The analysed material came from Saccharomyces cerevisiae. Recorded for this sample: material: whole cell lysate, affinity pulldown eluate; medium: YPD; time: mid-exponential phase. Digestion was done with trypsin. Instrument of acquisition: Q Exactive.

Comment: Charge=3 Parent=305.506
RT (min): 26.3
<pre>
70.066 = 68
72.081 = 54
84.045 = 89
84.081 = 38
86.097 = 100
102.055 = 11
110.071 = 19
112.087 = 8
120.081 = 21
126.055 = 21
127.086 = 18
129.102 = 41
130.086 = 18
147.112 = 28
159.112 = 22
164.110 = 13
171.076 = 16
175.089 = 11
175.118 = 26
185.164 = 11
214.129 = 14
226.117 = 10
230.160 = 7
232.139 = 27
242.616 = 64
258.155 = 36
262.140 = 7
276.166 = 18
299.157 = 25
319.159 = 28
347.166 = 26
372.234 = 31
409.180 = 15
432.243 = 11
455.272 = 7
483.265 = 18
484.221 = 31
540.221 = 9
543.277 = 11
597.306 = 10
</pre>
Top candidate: RTPQIGDK (prob. 99%)
PTMs: none
Chemical formula: C38H67N13O13
Theoretical neutral mass: 913.4981 Da
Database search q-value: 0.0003
Protein: DNA-directed RNA polymerase I subunit RPA135 (RPA135, P22138)
Location: 909-916
Peak assignments:
imm P: 70.066
imm Q-NH3: 84.045
imm K-NH3: 84.081
imm L/I: 86.097
imm R-NH3: 112.087
y1-H2O: 129.102
y1-NH3: 130.086
y1: 147.112
a2: 230.160
b2: 258.155
y2: 262.140
y3: 319.159
y4: 432.243
a4: 455.272
b4: 483.265
y5-NH3: 543.277